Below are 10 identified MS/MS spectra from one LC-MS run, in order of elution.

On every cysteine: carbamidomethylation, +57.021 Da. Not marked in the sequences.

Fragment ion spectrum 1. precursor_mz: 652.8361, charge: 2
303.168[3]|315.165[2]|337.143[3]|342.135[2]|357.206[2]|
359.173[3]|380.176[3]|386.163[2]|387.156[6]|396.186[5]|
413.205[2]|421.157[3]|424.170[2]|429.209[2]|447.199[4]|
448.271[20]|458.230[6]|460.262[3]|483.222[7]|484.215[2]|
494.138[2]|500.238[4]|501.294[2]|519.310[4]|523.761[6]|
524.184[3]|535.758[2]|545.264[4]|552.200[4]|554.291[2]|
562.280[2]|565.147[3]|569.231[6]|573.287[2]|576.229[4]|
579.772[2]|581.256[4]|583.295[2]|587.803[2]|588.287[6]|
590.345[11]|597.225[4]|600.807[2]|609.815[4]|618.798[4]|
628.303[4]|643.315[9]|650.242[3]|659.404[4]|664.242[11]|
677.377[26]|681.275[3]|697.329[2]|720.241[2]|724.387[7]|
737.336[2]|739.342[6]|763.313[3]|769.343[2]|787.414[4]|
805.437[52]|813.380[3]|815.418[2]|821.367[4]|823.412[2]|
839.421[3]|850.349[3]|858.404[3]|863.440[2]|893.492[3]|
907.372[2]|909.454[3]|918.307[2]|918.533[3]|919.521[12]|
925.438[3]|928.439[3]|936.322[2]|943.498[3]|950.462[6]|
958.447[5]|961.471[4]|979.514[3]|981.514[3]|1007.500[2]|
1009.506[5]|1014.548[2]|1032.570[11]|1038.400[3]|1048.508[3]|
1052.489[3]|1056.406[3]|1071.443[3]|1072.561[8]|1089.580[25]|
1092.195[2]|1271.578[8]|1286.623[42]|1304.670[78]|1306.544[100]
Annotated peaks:
| m/z | ion |
|---|---|
| 448.27 | y4 |
| 519.31 | y5 |
| 590.35 | y6 |
| 677.38 | y7 |
| 805.44 | y8 |
| 918.53 | y9 |
| 1032.57 | y10 |
| 1089.58 | y11 |
| 387.16 | b4 |
| 500.24 | b5 |
| 628.30 | b6 |
| 958.45 | b10 |
| 501.29 | y5-H2O |
| 787.41 | y8-H2O |
| 1014.55 | y10-H2O |
| 1072.56 | y11-NH3 |
| 600.81 | y12-NH3(2+) |
| 483.22 | b5-NH3 |
| 697.33 | b7-H2O |
| 769.34 | b8-NH3 |
| 1304.67 | p |
Peptide matches: {"SQGNLQSAATISK": "near certain"}

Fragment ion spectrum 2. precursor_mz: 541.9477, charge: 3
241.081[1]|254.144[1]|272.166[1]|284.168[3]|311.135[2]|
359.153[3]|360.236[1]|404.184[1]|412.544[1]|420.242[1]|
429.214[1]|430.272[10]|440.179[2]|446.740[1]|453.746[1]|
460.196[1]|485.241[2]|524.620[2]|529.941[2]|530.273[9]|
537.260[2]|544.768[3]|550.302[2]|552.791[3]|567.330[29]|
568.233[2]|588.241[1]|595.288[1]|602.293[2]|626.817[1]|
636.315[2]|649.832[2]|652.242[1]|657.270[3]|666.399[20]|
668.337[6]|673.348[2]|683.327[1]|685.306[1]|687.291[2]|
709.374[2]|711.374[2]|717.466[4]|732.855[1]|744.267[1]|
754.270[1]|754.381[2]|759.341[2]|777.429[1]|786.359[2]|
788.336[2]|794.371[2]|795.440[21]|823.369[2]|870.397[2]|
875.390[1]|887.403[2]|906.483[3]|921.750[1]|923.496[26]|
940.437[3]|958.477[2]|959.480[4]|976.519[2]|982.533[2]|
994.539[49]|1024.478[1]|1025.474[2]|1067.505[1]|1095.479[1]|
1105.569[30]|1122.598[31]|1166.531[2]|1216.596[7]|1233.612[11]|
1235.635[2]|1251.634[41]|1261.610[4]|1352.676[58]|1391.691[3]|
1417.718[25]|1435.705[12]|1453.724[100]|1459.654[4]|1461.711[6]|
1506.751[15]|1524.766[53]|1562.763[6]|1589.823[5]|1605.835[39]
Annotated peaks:
| m/z | ion |
|---|---|
| 430.27 | y4 |
| 567.33 | y5 |
| 284.17 | y5(2+) |
| 666.40 | y6 |
| 795.44 | y7 |
| 923.50 | y8 |
| 994.54 | y9 |
| 1122.60 | y10 |
| 1251.63 | y11 |
| 1352.68 | y12 |
| 1453.72 | y13 |
| 1524.77 | y14 |
| 550.30 | y5-NH3 |
| 777.43 | y7-H2O |
| 976.52 | y9-H2O |
| 1105.57 | y10-NH3 |
| 552.79 | y10-H2O(2+) |
| 1233.61 | y11-H2O |
| 668.34 | y12-NH3(2+) |
| 1435.71 | y13-H2O |
| 1506.75 | y14-H2O |
| 254.14 | b3-H2O |
| 683.33 | b7-H2O |
| 940.44 | b9-H2O |
| 359.15 | int(TEQ) |
| 460.20 | int(TTEQ) |
Peptide matches: {"VATTEQAQEVHAAIR": "near certain"}

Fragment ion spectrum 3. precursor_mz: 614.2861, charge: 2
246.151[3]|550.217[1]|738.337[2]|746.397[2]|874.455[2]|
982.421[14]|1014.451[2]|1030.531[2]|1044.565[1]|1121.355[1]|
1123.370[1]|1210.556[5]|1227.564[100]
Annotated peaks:
| m/z | ion |
|---|---|
| 738.34 | y6 |
| 1014.45 | y8 |
| 982.42 | b8 |
Peptide matches: {"GRFEETFDAR": "very likely"}

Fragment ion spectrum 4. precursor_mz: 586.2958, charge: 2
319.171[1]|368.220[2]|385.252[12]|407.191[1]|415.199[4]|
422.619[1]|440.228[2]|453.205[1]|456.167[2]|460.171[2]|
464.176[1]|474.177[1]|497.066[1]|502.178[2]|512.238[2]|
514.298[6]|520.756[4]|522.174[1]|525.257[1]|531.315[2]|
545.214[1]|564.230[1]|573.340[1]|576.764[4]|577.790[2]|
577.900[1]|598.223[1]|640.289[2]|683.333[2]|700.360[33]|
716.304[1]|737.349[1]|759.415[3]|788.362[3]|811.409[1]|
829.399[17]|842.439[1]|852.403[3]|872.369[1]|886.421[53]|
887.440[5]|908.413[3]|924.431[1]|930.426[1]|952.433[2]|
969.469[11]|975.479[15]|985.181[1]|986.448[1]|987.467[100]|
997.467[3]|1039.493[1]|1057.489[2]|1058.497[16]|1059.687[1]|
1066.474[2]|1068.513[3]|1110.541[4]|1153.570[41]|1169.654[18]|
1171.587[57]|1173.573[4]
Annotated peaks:
| m/z | ion |
|---|---|
| 385.25 | y3 |
| 514.30 | y4 |
| 700.36 | y6 |
| 829.40 | y7 |
| 415.20 | y7(2+) |
| 886.42 | y8 |
| 987.47 | y9 |
| 1058.50 | y10 |
| 997.47 | b10 |
| 368.22 | y3-NH3 |
| 683.33 | y6-NH3 |
| 969.47 | y9-H2O |
| 520.76 | y10-H2O(2+) |
| 640.29 | b7-H2O |
| 577.79 | p-NH3(2+) |
| 1171.59 | p |
Peptide matches: {"LATGEDAEPLR": "near certain"}

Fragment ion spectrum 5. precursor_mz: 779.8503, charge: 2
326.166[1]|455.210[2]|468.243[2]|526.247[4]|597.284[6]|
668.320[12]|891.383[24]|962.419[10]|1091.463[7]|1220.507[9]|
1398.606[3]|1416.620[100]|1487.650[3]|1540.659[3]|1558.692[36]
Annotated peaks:
| m/z | ion |
|---|---|
| 891.38 | y7 |
| 962.42 | y8 |
| 1091.46 | y9 |
| 1220.51 | y10 |
| 1416.62 | y12 |
| 1487.65 | y13 |
| 468.24 | b5 |
| 597.28 | b6 |
| 668.32 | b7 |
| 1398.61 | y12-H2O |
| 1558.69 | p |
| 455.21 | int(PVEE) |
| 526.25 | int(PVEEA) |
Peptide matches: {"AAPVEEAPMTEEER": "very likely"}

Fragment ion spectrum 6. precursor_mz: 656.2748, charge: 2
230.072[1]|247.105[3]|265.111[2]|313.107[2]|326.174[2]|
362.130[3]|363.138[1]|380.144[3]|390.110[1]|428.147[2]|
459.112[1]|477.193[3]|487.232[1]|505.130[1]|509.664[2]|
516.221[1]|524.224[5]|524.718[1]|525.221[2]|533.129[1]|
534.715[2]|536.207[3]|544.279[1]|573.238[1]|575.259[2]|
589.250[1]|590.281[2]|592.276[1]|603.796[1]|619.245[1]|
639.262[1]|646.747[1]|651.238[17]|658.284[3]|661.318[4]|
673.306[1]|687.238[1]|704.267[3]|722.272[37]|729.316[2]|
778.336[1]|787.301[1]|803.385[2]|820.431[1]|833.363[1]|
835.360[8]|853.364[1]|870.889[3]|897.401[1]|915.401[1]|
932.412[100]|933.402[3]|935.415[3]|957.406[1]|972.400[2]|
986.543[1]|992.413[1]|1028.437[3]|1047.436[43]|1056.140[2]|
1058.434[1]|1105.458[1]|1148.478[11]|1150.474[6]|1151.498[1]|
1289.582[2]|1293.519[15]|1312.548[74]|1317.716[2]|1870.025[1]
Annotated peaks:
| m/z | ion |
|---|---|
| 536.21 | y5 |
| 651.24 | y6 |
| 722.27 | y7 |
| 835.36 | y8 |
| 932.41 | y9 |
| 1047.44 | y10 |
| 524.22 | y10(2+) |
| 1148.48 | y11 |
| 380.14 | b3 |
| 477.19 | b4 |
| 590.28 | b5 |
| 661.32 | b6 |
| 833.36 | b8 |
| 704.27 | y7-H2O |
| 247.11 | b2-H2O |
| 362.13 | b3-H2O |
Peptide matches: {"YTDPLADGDGCK": "near certain"}

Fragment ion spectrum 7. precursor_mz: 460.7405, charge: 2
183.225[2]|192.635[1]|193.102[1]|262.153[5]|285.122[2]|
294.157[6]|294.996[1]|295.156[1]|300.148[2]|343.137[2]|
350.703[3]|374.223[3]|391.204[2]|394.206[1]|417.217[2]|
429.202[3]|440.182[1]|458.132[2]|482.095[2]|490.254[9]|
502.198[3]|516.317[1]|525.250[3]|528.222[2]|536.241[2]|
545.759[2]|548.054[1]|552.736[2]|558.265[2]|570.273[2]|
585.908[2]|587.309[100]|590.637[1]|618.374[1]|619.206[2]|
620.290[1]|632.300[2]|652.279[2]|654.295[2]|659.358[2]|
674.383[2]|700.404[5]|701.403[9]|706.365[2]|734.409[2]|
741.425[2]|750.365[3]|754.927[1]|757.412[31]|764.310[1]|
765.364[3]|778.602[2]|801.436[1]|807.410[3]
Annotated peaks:
| m/z | ion |
|---|---|
| 262.15 | y2 |
| 490.25 | y4 |
| 587.31 | y5 |
| 294.16 | y5(2+) |
| 700.40 | y6 |
| 350.70 | y6(2+) |
| 757.41 | y7 |
| 570.27 | y5-NH3 |
Peptide matches: {"YGIPLDSR": "near certain"}

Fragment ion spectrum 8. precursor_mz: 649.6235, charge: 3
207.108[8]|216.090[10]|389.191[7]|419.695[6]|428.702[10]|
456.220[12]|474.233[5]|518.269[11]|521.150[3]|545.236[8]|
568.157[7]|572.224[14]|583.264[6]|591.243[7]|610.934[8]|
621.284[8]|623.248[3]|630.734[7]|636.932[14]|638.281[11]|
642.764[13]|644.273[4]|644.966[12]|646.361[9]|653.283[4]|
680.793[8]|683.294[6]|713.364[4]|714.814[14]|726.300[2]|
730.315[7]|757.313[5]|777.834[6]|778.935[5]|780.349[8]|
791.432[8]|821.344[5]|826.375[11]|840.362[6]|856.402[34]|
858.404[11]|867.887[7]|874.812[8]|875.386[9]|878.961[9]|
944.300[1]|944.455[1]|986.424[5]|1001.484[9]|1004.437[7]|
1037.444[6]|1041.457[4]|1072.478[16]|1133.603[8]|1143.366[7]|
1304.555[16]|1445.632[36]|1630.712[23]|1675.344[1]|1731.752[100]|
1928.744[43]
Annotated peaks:
| m/z | ion |
|---|---|
| 856.40 | y7 |
| 428.70 | y7(2+) |
| 1072.48 | y9 |
| 1445.63 | y12 |
| 780.35 | y13(2+) |
| 1630.71 | y14 |
| 1731.75 | y15 |
| 875.39 | b8 |
| 419.70 | y7-H2O(2+) |
| 714.81 | y12-NH3(2+) |
| 545.24 | int(PFGNE) |
Peptide matches: {"SQTANPFESEPFGNEHR": "very likely"}

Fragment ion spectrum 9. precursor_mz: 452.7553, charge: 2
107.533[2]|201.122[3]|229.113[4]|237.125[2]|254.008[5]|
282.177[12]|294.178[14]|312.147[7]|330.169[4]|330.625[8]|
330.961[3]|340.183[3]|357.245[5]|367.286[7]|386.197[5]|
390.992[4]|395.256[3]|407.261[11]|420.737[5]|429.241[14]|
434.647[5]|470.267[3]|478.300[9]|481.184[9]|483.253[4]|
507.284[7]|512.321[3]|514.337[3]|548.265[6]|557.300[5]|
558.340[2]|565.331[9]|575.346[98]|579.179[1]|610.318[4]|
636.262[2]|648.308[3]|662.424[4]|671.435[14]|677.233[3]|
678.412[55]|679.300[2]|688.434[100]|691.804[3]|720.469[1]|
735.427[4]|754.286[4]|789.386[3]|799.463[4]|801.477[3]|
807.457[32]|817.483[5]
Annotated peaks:
| m/z | ion |
|---|---|
| 294.18 | y2 |
| 407.26 | y3 |
| 478.30 | y4 |
| 575.35 | y5 |
| 688.43 | y6 |
| 817.48 | y7 |
| 330.17 | b3 |
| 799.46 | y7-H2O |
| 312.15 | b3-H2O |
| 282.18 | int(LPA) |
| 340.18 | int(ELP) |
Peptide matches: {"SELPAIFK": "near certain"}

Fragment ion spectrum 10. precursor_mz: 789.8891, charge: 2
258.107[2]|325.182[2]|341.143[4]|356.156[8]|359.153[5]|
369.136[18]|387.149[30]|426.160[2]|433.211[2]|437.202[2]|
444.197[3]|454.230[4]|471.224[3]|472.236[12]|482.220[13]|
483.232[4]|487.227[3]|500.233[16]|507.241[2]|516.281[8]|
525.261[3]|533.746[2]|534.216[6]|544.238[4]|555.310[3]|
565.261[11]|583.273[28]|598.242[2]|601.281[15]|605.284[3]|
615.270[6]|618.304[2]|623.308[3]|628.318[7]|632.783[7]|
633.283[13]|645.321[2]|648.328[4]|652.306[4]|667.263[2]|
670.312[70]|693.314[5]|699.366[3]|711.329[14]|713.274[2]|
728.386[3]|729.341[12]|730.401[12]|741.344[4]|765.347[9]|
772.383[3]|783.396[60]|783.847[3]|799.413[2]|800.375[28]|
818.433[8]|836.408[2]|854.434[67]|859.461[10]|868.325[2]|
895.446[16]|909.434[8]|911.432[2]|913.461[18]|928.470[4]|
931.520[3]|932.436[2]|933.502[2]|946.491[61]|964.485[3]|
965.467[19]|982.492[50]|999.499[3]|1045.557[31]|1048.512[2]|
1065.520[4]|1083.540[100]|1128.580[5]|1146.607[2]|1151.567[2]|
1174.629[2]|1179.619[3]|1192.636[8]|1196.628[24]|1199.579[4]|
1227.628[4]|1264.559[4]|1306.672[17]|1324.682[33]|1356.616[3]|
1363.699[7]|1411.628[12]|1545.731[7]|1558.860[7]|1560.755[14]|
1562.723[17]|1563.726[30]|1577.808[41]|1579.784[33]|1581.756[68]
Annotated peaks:
| m/z | ion |
|---|---|
| 516.28 | y4 |
| 859.46 | y7 |
| 946.49 | y8 |
| 1045.56 | y9 |
| 1192.64 | y10 |
| 258.11 | b3 |
| 387.15 | b4 |
| 534.22 | b5 |
| 633.28 | b6 |
| 369.14 | b4-H2O |
| 615.27 | b6-H2O |
| 359.15 | a4 |
Peptide matches: {"ADAEFVSETININR": "very likely"}

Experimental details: Sample: Periconia digitata. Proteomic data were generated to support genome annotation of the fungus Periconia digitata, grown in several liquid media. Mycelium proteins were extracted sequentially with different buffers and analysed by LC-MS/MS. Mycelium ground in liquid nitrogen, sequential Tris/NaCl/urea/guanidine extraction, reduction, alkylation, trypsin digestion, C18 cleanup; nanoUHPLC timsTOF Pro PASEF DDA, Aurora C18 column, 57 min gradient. Sample details: strain: Y3 (CNCM I-4278); material: mycelium. For digestion, trypsin was used. Measurements were performed with timsTOF Pro as the instrument.